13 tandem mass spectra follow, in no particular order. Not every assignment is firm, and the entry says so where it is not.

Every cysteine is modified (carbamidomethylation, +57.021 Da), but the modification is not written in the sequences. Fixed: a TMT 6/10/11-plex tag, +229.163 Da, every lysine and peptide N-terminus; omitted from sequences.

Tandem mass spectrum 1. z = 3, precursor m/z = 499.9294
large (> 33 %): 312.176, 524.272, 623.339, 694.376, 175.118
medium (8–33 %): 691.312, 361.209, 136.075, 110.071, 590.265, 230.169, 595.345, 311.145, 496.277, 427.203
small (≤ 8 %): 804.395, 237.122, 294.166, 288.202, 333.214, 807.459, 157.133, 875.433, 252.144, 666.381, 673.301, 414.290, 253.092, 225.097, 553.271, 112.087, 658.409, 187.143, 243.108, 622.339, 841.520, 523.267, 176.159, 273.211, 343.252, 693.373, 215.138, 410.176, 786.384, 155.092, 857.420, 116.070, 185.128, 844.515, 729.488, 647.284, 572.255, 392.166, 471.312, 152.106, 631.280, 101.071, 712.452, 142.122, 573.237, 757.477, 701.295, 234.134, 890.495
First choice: MYVALTYDHR
Est. probability: 99%
Modified residues: only the fixed ones
Formula: C65[13C]4H105N16[15N]O18S
Precursor neutral mass: 1496.766 Da
Peak labels:
| m/z | ion |
|---|---|
| 110.071 | immonium H |
| 112.087 | immonium R-NH3 |
| 136.075 | immonium Y |
| 157.133 | int AL-CO |
| 175.118 | y1 |
| 185.128 | int AL |
| 187.143 | int LT-CO |
| 215.138 | int LT |
| 225.097 | int DH-CO |
| 230.169 | cleaved tag |
| 253.092 | int DH |
| 294.166 | y2-H2O |
| 312.176 | y2 |
| 333.214 | a1 |
| 361.209 | b1 |
| 410.176 | y3-NH3 |
| 427.203 | y3 |
| 496.277 | a2 |
| 524.272 | b2 |
| 572.255 | y4-H2O |
| 573.237 | y4-NH3 |
| 590.265 | y4 |
| 595.345 | a3 |
| 623.339 | b3 |
| 666.381 | a4 |
| 673.301 | y5-H2O |
| 691.312 | y5 |
| 694.376 | b4 |
| 786.384 | y6-H2O |
| 804.395 | y6 |
| 807.459 | b5 |
| 857.420 | y7-H2O |
| 875.433 | y7 |
| 890.495 | b6-H2O |

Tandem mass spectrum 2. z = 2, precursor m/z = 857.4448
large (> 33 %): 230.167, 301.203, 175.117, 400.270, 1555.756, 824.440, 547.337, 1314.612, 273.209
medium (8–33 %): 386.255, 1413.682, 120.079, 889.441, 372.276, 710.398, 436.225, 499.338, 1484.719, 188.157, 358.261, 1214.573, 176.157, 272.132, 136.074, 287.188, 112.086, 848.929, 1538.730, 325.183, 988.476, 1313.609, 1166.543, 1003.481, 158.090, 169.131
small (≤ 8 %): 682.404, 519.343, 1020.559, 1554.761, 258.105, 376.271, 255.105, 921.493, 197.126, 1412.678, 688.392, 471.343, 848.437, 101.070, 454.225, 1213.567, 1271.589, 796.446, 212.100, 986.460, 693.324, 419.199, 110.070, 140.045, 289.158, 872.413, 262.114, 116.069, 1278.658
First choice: AVFYNPVQEFNR picked at isotope +1
Est. probability: 99%
Modified residues: only the fixed ones
Formula: C77[13C]4H118N19[15N]O21
Precursor neutral mass: 1712.875 Da (M+1 peak)
Peak labels:
| m/z | ion |
|---|---|
| 101.070 | immonium Q |
| 112.086 | immonium R-NH3 |
| 120.079 | immonium F |
| 136.074 | immonium Y |
| 158.090 | y1-NH3 |
| 169.131 | int PV-CO |
| 175.117 | y1 |
| 197.126 | int PV |
| 212.100 | int NP |
| 230.167 | cleaved tag |
| 258.105 | int QE |
| 262.114 | int FN |
| 272.132 | y2-NH3 |
| 273.209 | a1 |
| 289.158 | y2 |
| 301.203 | b1 |
| 325.183 | int PVQ |
| 372.276 | a2 |
| 400.270 | b2 |
| 419.199 | y3-NH3 |
| 436.225 | y3 |
| 454.225 | int PVQE |
| 519.343 | a3 |
| 547.337 | b3 |
| 682.404 | a4 |
| 693.324 | y5 |
| 710.398 | b4 |
| 796.446 | a5 |
| 824.440 | b5 |
| 872.413 | y7-NH3 |
| 889.441 | y7 |
| 921.493 | b6 |
| 986.460 | y8-NH3 |
| 1003.481 | y8 |
| 1020.559 | b7 |
| 1166.543 | y9 |
| 1313.609 | y10 |
| 1314.612 | y10 iso1 |
| 1412.678 | y11 |
| 1413.682 | y11 iso1 |

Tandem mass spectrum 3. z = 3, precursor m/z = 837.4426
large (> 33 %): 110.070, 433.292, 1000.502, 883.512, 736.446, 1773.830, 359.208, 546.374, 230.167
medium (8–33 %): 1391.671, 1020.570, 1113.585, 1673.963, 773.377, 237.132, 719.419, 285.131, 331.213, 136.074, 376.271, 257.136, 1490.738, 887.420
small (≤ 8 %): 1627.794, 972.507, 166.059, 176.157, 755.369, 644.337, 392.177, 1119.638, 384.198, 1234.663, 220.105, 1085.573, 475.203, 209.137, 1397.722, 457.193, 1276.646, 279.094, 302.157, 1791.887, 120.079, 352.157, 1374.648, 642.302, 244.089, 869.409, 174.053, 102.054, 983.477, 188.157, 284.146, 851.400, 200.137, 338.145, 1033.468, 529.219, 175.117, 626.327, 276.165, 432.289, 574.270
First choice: EPSTENLLYDVHFW[+3.9949]IGK
Est. probability: 90%
Modified residues: oxidation to kynurenine on W14
Formula: C111[13C]8H178N24[15N]2O33
Precursor neutral mass: 2509.306 Da
Peak labels:
| m/z | ion |
|---|---|
| 102.054 | immonium E |
| 110.070 | immonium H |
| 120.079 | immonium F |
| 136.074 | immonium Y |
| 209.137 | int VH-CO |
| 230.167 | cleaved tag |
| 237.132 | int VH |
| 244.089 | int EN |
| 257.136 | int HF-CO |
| 279.094 | int YD |
| 285.131 | int HF |
| 331.213 | a1 |
| 338.145 | int FW[+3.9949] |
| 352.157 | int DVH |
| 359.208 | b1 |
| 376.271 | y1 |
| 384.198 | int VHF |
| 392.177 | int LYD |
| 433.292 | y2 |
| 475.203 | int HFW[+3.9949] |
| 529.219 | int PSTEN |
| 546.374 | y3 |
| 574.270 | int VHFW[+3.9949] |
| 626.327 | b4-H2O |
| 642.302 | int PSTENL |
| 644.337 | b4 |
| 719.419 | y4-NH3 |
| 736.446 | y4 |
| 755.369 | b5-H2O |
| 773.377 | b5 |
| 869.409 | b6-H2O |
| 883.512 | y5 |
| 887.420 | b6 |
| 972.507 | a7 |
| 983.477 | b7-NH3 |
| 1000.502 | b7 |
| 1020.570 | y6 |
| 1113.585 | b8 |
| 1119.638 | y7 |
| 1234.663 | y8 |
| 1276.646 | b9 |
| 1374.648 | b10-NH3 |
| 1391.671 | b10 |
| 1397.722 | y9 |
| 1490.738 | b11 |
| 1627.794 | b12 |

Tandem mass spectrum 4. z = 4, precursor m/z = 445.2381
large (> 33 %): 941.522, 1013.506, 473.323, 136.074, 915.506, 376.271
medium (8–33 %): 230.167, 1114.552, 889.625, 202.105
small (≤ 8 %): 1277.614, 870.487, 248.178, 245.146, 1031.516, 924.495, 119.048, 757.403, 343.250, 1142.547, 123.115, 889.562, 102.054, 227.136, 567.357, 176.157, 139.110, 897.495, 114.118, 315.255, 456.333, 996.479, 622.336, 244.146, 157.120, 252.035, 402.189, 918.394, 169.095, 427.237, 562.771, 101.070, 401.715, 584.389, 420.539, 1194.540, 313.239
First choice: IIQYLDEYPK, carrying a calcium ion in place of two protons (+37.947 Da) at an undetermined site
Est. probability: 90%
Precursor neutral mass: 1776.923 Da
Peak labels:
| m/z | ion |
|---|---|
| 101.070 | immonium Q |
| 102.054 | immonium E |
| 136.074 | immonium Y |
| 230.167 | cleaved tag |
| 315.255 | a1 |
| 343.250 | b1 |
| 376.271 | y1 |
| 456.333 | b2 |
| 473.323 | y2 |
| 567.357 | b3-NH3 |
| 584.389 | b3 |
| 918.394 | y5 |
| 996.479 | b6-NH3 |
| 1013.506 | b6 |
| 1114.552 | a7 |
| 1142.547 | b7 |
| 1194.540 | y7 |

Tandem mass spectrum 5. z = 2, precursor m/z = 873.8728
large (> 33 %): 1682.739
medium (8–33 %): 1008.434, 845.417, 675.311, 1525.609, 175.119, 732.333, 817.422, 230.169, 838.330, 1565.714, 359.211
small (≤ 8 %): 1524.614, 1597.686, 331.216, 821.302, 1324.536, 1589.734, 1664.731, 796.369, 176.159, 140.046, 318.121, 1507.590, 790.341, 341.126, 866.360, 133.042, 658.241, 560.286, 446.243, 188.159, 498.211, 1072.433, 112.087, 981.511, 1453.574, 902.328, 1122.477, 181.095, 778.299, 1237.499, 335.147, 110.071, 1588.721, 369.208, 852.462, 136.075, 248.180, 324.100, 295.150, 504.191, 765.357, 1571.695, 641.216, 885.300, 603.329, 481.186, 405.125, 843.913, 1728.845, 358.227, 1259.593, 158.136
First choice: ESNN[+0.9840]GIPM[+15.9949]CYCR
Est. probability: 50%
Lower-ranked matches: ESNN[+0.9840]GIP[+15.9949]MCYCR 45%
Precursor neutral mass: 1745.731 Da
Peak labels, assuming the first:
| m/z | ion |
|---|---|
| 112.087 | immonium R-NH3 |
| 133.042 | immonium C(cam) |
| 136.075 | immonium Y |
| 175.119 | y1 |
| 230.169 | cleaved tag |
| 318.121 | y2-NH3 |
| 331.216 | a1 |
| 335.147 | y2 |
| 359.211 | b1 |
| 405.125 | int PM[+15.9949]C |
| 446.243 | b2 |
| 481.186 | y3-NH3 |
| 498.211 | y3 |
| 560.286 | b3 |
| 641.216 | y4-NH3 |
| 658.241 | y4 |
| 675.311 | b4 |
| 732.333 | b5 |
| 817.422 | a6 |
| 838.330 | y6-CH4SO |
| 845.417 | b6 |
| 885.300 | y6-NH3 |
| 902.328 | y6 |
| 1008.434 | y8-CH4SO |
| 1072.433 | y8 |
| 1237.499 | y10-CH4SO |
| 1324.536 | y11-CH4SO |

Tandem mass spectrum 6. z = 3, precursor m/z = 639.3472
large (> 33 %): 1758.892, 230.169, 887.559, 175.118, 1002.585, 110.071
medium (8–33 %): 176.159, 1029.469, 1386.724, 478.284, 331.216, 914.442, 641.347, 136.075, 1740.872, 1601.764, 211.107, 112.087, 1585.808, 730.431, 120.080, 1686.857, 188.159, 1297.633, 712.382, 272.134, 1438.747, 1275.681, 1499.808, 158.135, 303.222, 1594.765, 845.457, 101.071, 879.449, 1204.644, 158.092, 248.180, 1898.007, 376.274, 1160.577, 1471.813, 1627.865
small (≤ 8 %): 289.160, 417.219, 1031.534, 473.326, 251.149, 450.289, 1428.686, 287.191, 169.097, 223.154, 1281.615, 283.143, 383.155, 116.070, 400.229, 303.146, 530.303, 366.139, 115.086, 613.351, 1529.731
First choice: TFYASDDKLQNR
Est. probability: 99%
Modified residues: only the fixed ones
Formula: C79[13C]8H136N20[15N]2O26
Precursor neutral mass: 1915.020 Da
Peak labels:
| m/z | ion |
|---|---|
| 101.071 | immonium Q |
| 112.087 | immonium R-NH3 |
| 120.080 | immonium F |
| 136.075 | immonium Y |
| 158.092 | y1-NH3 |
| 175.118 | y1 |
| 230.169 | cleaved tag |
| 272.134 | y2-NH3 |
| 289.160 | y2 |
| 303.222 | a1 |
| 331.216 | b1 |
| 417.219 | y3 |
| 450.289 | a2 |
| 478.284 | b2 |
| 530.303 | y4 |
| 613.351 | a3 |
| 641.347 | b3 |
| 712.382 | b4 |
| 887.559 | y5 |
| 914.442 | b6 |
| 1002.585 | y6 |
| 1029.469 | b7 |
| 1204.644 | y8 |
| 1275.681 | y9 |
| 1386.724 | b8 |
| 1438.747 | y10 |
| 1471.813 | a9 |
| 1499.808 | b9 |
| 1585.808 | y11 |
| 1627.865 | b10 |

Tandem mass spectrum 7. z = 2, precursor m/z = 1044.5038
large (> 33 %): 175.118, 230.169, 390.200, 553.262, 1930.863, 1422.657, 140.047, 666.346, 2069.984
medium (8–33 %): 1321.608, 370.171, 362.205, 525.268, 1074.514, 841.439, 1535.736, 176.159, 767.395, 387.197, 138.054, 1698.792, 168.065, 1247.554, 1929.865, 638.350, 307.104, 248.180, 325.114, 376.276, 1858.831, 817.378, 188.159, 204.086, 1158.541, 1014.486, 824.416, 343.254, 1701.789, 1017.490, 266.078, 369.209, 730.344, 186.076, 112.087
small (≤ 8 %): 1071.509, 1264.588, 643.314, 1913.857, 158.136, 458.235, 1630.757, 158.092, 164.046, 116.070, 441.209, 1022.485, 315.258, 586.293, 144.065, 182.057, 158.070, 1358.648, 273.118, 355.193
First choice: CYITGW[+3.9949]GSLSSGGAAPDR
Est. probability: 90%
Modified residues: oxidation to kynurenine on W6
Formula: C86[13C]4H139N24[15N]O30S
Precursor neutral mass: 2086.993 Da
Peak labels:
| m/z | ion |
|---|---|
| 112.087 | immonium R-NH3 |
| 158.092 | y1-NH3 |
| 175.118 | y1 |
| 230.169 | cleaved tag |
| 273.118 | y2-NH3 |
| 362.205 | a1 |
| 370.171 | y3-NH3 |
| 387.197 | y3 |
| 390.200 | b1 |
| 441.209 | y4-NH3 |
| 458.235 | y4 |
| 525.268 | a2 |
| 553.262 | b2 |
| 586.293 | y6 |
| 638.350 | a3 |
| 643.314 | y7 |
| 666.346 | b3 |
| 730.344 | y8 |
| 767.395 | b4 |
| 817.378 | y9 |
| 824.416 | b5 |
| 1014.486 | b6 |
| 1017.490 | y11 |
| 1071.509 | b7 |
| 1074.514 | y12 |
| 1158.541 | b8 |
| 1247.554 | y13-NH3 |
| 1264.588 | y13 |
| 1321.608 | y14 |
| 1358.648 | b10 |
| 1422.657 | y15 |
| 1535.736 | y16 |
| 1630.757 | b14 |
| 1698.792 | y17 |
| 1701.789 | b15 |

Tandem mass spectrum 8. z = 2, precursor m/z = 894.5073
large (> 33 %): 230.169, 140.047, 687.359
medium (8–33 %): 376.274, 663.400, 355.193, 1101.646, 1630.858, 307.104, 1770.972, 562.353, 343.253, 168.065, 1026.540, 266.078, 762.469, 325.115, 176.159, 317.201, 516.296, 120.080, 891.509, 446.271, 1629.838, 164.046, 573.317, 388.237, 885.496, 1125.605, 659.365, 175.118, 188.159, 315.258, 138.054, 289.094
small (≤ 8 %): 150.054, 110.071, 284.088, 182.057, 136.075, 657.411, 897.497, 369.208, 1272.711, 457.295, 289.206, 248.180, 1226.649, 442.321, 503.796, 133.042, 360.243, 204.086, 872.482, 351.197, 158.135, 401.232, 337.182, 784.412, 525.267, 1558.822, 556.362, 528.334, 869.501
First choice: SAQGNPIEVTWK
Est. probability: 99%
Modified residues: only the fixed ones
Formula: C75[13C]8H132N18[15N]2O23
Precursor neutral mass: 1787.000 Da
Peak labels:
| m/z | ion |
|---|---|
| 230.169 | cleaved tag |
| 289.206 | a1 |
| 317.201 | b1 |
| 360.243 | a2 |
| 376.274 | y1 |
| 388.237 | b2 |
| 516.296 | b3 |
| 562.353 | y2 |
| 573.317 | b4 |
| 659.365 | a5 |
| 663.400 | y3 |
| 687.359 | b5 |
| 762.469 | y4 |
| 784.412 | b6 |
| 869.501 | a7 |
| 885.496 | precursor-H2O^2 |
| 891.509 | y5 |
| 897.497 | b7 |
| 1026.540 | b8 |
| 1101.646 | y7 |
| 1125.605 | b9 |
| 1226.649 | b10 |
| 1272.711 | y9 |

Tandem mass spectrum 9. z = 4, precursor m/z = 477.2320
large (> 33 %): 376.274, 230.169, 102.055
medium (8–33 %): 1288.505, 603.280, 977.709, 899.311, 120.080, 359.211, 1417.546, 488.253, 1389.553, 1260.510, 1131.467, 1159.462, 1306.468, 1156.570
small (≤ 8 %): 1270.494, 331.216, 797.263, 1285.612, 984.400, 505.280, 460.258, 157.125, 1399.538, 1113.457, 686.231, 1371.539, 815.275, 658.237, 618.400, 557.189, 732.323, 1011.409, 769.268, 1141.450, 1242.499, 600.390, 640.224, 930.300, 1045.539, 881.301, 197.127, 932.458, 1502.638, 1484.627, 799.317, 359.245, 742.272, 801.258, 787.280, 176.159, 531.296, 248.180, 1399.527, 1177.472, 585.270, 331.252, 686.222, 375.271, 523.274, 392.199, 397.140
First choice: EEDEEIFEELK, carrying a calcium ion in place of two protons (+37.947 Da) at an undetermined site
Est. probability: 90%
Precursor neutral mass: 1904.899 Da
Peak labels:
| m/z | ion |
|---|---|
| 102.055 | immonium E |
| 120.080 | immonium F |
| 230.169 | cleaved tag |
| 331.216 | a1 |
| 359.211 | b1 |
| 359.245 | y1-NH3 |
| 376.274 | y1 |
| 460.258 | a2 |
| 488.253 | b2 |
| 523.274 | y6^2 |
| 557.189 | int EIFE[+37.9469] |
| 585.270 | b3-H2O |
| 600.390 | y3-H2O |
| 603.280 | b3 |
| 618.400 | y3 |
| 732.323 | b4 |
| 932.458 | y5 |
| 1045.539 | y6 |
| 1156.570 | y7-H2O |
| 1260.510 | a8 |
| 1270.494 | b8-H2O |
| 1285.612 | y8-H2O |
| 1288.505 | b8 |
| 1389.553 | a9 |
| 1399.538 | b9-H2O |
| 1417.546 | b9 |

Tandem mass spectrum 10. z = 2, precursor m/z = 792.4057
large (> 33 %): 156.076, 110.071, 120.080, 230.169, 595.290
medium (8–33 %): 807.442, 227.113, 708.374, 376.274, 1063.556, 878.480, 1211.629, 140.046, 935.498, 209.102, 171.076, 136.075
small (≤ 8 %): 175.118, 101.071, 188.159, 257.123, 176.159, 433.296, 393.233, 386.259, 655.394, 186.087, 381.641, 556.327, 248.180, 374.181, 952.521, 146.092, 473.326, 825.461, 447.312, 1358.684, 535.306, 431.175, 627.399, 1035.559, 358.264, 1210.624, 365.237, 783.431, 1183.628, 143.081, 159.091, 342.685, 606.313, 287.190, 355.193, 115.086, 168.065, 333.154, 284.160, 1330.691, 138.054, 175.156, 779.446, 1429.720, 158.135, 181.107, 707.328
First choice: YSDIVAGQFFAH
Est. probability: 99%
Modified residues: only the fixed ones
Formula: C72[13C]4H107N16[15N]O20
Precursor neutral mass: 1582.797 Da
Peak labels:
| m/z | ion |
|---|---|
| 101.071 | immonium Q |
| 110.071 | immonium H |
| 120.080 | immonium F |
| 136.075 | immonium Y |
| 156.076 | y1 |
| 186.087 | int GQ |
| 209.102 | y2-H2O |
| 227.113 | y2 |
| 230.169 | cleaved tag |
| 257.123 | int AGQ |
| 333.154 | int GQF |
| 365.237 | a1 |
| 374.181 | y3 |
| 393.233 | b1 |
| 595.290 | b3 |
| 708.374 | b4 |
| 779.446 | a5 |
| 807.442 | b5 |
| 878.480 | b6 |
| 935.498 | b7 |
| 1035.559 | a8 |
| 1063.556 | b8 |
| 1210.624 | b9 |

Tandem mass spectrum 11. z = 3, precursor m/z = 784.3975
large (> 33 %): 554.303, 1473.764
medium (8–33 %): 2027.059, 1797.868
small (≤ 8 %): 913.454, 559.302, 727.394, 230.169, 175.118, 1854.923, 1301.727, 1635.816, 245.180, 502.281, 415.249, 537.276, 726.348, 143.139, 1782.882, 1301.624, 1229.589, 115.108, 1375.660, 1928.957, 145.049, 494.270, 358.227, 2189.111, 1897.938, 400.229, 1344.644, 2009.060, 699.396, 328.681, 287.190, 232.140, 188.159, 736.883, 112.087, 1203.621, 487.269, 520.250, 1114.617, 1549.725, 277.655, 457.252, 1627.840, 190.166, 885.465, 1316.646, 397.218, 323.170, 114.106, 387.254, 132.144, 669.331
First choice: GPHP[+15.9949]GNNMGPPQGPRGPQPGR picked at isotope +1
Est. probability: 25%
Lower-ranked matches: GPHPGNNM[+15.9949]GPPQGPRGPQPGR picked at isotope +1 10%
Precursor neutral mass: 2350.171 Da (M+1 peak)
Peak labels, assuming the first:
| m/z | ion |
|---|---|
| 112.087 | immonium R-NH3 |
| 175.118 | y1 |
| 230.169 | cleaved tag |
| 232.140 | y2 |
| 277.655 | y5^2 |
| 287.190 | b1 |
| 323.170 | int PPQ |
| 457.252 | y4 |
| 537.276 | y5-NH3 |
| 554.303 | y5 |
| 1301.624 | b11 |

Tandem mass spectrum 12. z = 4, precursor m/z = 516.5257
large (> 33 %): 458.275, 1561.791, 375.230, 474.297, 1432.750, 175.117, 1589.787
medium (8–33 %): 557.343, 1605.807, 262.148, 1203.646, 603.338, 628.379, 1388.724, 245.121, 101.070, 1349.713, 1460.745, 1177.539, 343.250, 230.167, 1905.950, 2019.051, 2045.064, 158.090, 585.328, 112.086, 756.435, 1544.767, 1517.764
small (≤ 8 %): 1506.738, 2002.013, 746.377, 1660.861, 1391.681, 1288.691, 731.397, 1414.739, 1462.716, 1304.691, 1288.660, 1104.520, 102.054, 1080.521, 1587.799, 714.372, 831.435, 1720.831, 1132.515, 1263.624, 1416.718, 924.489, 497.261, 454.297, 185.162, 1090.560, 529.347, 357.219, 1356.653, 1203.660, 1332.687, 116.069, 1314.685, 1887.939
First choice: no reliable match
Precursor neutral mass: 2062.074 Da

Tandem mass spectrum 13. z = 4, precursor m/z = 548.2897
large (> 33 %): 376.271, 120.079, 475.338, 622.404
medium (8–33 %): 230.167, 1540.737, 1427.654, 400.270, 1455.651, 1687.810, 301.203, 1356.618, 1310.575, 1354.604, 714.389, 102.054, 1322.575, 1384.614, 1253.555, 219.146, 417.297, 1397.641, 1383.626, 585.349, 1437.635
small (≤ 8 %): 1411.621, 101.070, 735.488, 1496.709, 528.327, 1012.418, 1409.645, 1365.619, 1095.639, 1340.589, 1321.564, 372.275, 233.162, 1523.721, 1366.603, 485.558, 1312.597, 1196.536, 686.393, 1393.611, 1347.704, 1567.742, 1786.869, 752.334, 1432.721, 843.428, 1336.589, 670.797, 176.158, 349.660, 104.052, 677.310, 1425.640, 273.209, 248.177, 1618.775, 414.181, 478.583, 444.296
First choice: no reliable match
Precursor neutral mass: 2189.130 Da

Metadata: Sample organism: Nematostella vectensis. The digestion used trypsin. Note that the instrument was Q Exactive.